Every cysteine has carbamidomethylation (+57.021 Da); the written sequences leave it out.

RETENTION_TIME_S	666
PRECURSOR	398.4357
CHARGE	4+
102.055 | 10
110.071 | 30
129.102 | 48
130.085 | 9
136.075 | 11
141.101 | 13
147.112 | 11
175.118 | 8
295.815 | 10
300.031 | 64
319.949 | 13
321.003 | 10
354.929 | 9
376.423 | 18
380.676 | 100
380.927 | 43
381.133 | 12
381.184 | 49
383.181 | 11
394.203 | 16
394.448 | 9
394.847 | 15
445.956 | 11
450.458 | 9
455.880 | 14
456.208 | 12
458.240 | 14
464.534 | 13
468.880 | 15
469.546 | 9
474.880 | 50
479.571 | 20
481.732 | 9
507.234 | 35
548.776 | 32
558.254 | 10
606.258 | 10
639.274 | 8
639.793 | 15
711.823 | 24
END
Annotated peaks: 147.112 -> y1, 558.254 -> y9++, 639.793 -> y10++, 455.880 -> y11+++, 711.823 -> y12++, 474.880 -> y12+++, 507.234 -> y13+++, 380.676 -> y13++++, 129.102 -> y1-H2O, 130.085 -> y1-NH3, 141.101 -> a2, 110.071 -> imm. H, 136.075 -> imm. Y, 380.927 -> y13++++ M+1
Top hit: APGSYGRGTHCHYK, probability 90%
Mods: only the fixed ones
Elemental formula: C68H99N23O20S
Precursor error: -1.3 ppm
Bonds covered: 6 of 13
Order not fixed by the main ion series: G6-Y13

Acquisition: The sample: run type: standard. The method of fragmentation was HCD. The sample consists of synthetic peptides.